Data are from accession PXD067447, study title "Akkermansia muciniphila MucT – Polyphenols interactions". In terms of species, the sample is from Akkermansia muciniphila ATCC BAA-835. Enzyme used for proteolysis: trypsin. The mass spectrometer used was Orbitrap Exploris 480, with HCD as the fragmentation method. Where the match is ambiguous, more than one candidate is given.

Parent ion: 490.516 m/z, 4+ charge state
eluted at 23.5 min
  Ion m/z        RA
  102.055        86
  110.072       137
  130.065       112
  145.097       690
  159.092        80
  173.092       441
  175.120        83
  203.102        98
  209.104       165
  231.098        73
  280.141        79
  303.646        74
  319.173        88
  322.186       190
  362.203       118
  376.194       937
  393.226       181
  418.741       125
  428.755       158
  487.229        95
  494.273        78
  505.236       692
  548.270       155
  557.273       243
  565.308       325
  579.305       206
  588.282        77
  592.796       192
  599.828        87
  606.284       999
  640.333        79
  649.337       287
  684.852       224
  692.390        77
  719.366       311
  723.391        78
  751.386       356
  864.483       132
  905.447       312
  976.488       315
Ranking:
1) QAHDIPVDNIISEPVRR, tentative
Matched peaks:
- 102.055: E immonium
- 110.072: H immonium
- 175.120: y1
- 428.755: y7++
- 487.229: b9-NH3++
- 599.828: y10++
Probably mixed in: TAIAHAWLTEGSGR, charge 3, m/z 490.59; its peaks: b2 173.092, y3 319.173, y4 376.194, b5 494.273, y5 505.236, b6 565.308, y6 606.284, y7 719.366, b7 751.386, y8 905.447, y9 976.488